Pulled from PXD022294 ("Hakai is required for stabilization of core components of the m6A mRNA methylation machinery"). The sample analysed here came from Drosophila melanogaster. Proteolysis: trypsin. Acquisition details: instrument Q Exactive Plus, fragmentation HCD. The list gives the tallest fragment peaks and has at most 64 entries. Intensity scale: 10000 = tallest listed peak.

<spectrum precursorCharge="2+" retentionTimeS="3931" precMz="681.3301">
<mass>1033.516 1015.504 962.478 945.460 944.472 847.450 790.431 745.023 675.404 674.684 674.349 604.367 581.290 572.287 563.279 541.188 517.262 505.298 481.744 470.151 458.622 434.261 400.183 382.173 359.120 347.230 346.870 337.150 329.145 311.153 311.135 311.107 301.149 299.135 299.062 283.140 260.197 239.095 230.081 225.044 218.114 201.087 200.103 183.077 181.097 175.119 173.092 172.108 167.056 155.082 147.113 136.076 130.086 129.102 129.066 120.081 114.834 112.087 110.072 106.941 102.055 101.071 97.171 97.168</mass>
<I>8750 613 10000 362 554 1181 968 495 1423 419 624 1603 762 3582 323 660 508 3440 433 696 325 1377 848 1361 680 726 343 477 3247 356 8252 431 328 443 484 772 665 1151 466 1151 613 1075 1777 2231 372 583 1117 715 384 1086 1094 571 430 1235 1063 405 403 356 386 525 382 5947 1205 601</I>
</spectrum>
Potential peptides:
1. EAQAN[+0.9840]GDAVASSIK, very high
Modifications: deamidation on N5; Calculated monoisotopic mass: 1360.6470 Da; Precursor mass error: -1.0 ppm; Backbone bonds with an ion: 12 of 13; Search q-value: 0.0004; Neutral mass: 1360.646 Da
Fragment assignments:
| m/z | ion |
|---|---|
| 147.113 | y1+ |
| 260.197 | y2+ |
| 347.230 | y3+ |
| 434.261 | y4+ |
| 505.298 | y5+ |
| 604.367 | y6+ |
| 675.404 | y7+ |
| 790.431 | y8+ |
| 847.450 | y9+ |
| 962.478 | y10+ |
| 481.744 | y10++ |
| 1033.516 | y11+ |
| 517.262 | y11++ |
| 581.290 | y12++ |
| 201.087 | b2+ |
| 329.145 | b3+ |
| 400.183 | b4+ |
| 129.102 | y1-H2O+ |
| 130.086 | y1-NH3+ |
| 944.472 | y10-H2O+ |
| 945.460 | y10-NH3+ |
| 1015.504 | y11-H2O+ |
| 572.287 | y12-H2O++ |
| 183.077 | b2-H2O+ |
| 311.135 | b3-H2O+ |
| 382.173 | b4-H2O+ |
| 102.055 | a1+ |
| 173.092 | a2+ |
| 301.149 | a3+ |
| 172.108 | int AQ-CO |
| 200.103 | int AQ |
| 359.120 | int AN[+0.9840]GD |
| 101.071 | Imm-Q |